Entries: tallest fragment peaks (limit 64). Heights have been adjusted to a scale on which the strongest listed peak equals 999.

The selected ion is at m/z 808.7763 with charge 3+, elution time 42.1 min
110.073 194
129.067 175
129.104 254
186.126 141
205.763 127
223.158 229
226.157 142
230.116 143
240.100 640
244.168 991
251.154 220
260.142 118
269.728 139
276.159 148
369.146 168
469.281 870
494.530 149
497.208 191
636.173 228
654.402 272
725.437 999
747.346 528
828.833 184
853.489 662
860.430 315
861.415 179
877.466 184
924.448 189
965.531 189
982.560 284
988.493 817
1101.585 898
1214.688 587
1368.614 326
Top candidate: [-17.0265]-QQEQLHLQLLTQQQAGKPQPK (99%)
Modifications: cyclisation to pyroglutamate on the N-terminus; Formula: C106H174N32O33; Mass error: +6.2 ppm; Matched intensity: 81%; Bond coverage: 13 of 20; Protein: Forkhead box protein P4 (FOXP4, Q8IVH2); Position in protein: 149-169; Protein's organism: Homo sapiens; Measured neutral mass: 2423.307 Da; Residues the ladder does not order: Q1-Q2, L5-H6, T11-Q13, G16-K17, P18-Q19, P20-K21
Peak assignments:
110.073 194 imm. H
129.067 175 AG internal
129.104 254 y1-H2O
186.126 141 GK internal
205.763 127 unassigned
223.158 229 LH-CO internal
226.157 142 y2-H2O
230.116 143 TQ internal
240.100 640 b2
244.168 991 y2
251.154 220 LH internal
260.142 118 unassigned
269.728 139 unassigned
276.159 148 unassigned
369.146 168 b3
469.281 870 y4
494.530 149 unassigned
497.208 191 b4
636.173 228 unassigned
654.402 272 y6
725.437 999 y7
747.346 528 b6
828.833 184 unassigned
853.489 662 y8
860.430 315 b7
861.415 179 unassigned
877.466 184 b15-NH3²⁺
924.448 189 unassigned
965.531 189 unassigned
982.560 284 unassigned
988.493 817 b8
1101.585 898 b9
1214.688 587 b10
1368.614 326 unassigned

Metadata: Species sampled: Homo sapiens. The proteins underwent trypsin digestion. These are HCD spectra.